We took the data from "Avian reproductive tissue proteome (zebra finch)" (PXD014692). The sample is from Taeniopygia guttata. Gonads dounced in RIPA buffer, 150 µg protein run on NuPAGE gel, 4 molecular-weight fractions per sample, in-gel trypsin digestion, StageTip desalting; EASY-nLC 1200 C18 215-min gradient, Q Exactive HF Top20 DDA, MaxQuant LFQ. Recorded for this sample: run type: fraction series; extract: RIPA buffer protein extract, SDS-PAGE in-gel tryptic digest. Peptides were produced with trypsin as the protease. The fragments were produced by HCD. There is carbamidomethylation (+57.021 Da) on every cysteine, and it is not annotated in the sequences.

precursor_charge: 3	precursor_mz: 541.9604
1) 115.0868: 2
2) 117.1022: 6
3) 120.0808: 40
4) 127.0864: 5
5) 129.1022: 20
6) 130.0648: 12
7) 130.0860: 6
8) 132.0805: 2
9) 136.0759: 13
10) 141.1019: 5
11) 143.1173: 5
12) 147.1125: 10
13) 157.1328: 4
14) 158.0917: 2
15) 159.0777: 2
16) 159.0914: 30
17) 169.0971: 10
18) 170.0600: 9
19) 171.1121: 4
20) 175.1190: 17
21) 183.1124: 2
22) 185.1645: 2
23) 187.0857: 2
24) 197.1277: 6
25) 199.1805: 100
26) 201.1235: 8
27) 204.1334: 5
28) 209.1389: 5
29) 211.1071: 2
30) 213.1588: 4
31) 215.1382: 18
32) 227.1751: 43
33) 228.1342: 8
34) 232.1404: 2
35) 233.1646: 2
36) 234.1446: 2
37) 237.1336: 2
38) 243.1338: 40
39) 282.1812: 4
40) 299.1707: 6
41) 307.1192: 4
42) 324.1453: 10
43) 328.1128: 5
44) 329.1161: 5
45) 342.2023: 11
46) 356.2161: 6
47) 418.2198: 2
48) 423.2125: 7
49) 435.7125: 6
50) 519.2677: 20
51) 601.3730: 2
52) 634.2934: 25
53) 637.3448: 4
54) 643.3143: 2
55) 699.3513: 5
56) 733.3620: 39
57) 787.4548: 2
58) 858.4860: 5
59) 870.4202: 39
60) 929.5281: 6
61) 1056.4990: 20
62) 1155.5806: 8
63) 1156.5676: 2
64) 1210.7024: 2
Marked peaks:
ion	m/z
y1 +R	175.1190
y2 +G	232.1404
y3 +W	418.2198
y4 +T	519.2677
y5 +D	634.2934
y6 +V	733.3620
y7 +H	870.4202
y7^2+	435.7125
y8 +W	1056.4990
y11^2+ +LEV	699.3513
b2 +LL	227.1751
y1-NH3	158.0917
a2	199.1805
int. HV-CO	209.1389
int. LE-CO	215.1382
int. HV	237.1336
int. LE	243.1338
int. WH	324.1453
int. LEV	342.2023
int. LLE	356.2161
int. VWH	423.2125
imm W	159.0914
Potential peptides:
1) LLLEVWHVDTWGR	confident
Elemental formula: C77H114N20O19; Theoretical neutral mass: 1622.8569 Da; Precursor error: +1.5 ppm; Bond coverage: 9 of 12; From protein: B9 domain-containing protein 2 (A0A674HK19); Observed mass: 1622.859 Da; Order not fixed by the main ion series: L3-V5